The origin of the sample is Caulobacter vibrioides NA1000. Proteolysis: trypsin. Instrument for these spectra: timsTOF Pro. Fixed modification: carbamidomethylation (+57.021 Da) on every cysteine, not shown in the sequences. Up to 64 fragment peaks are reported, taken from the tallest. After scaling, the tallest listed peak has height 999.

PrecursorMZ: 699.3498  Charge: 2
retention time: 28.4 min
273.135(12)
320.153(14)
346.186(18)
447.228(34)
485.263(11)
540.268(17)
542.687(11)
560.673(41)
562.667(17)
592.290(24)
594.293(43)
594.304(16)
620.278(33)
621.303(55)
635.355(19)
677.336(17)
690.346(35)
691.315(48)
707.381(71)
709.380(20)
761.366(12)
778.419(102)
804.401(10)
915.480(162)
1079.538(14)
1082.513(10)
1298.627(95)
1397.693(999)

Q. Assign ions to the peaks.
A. 346.186 -> y3+ +GNR, 447.228 -> y4+ +T, 594.304 -> y5+ +F, 707.381 -> y6+ +L, 778.419 -> y7+ +A, 915.480 -> y8+ +H, 621.303 -> y10++ +YY, 1298.627 -> y11+ +G, 620.278 -> b5+, 691.315 -> b6+ +A, 804.401 -> b7+ +L, 690.346 -> p-H2O++, 1397.693 -> p+

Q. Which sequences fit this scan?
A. VGYYHALFTGNR
P(correct): 99%

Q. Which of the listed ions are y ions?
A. y3, y4, y5, y6, y7, y8, y10 and y11.

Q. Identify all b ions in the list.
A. b5, b6 and b7.

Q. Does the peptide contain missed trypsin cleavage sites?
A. No site was missed.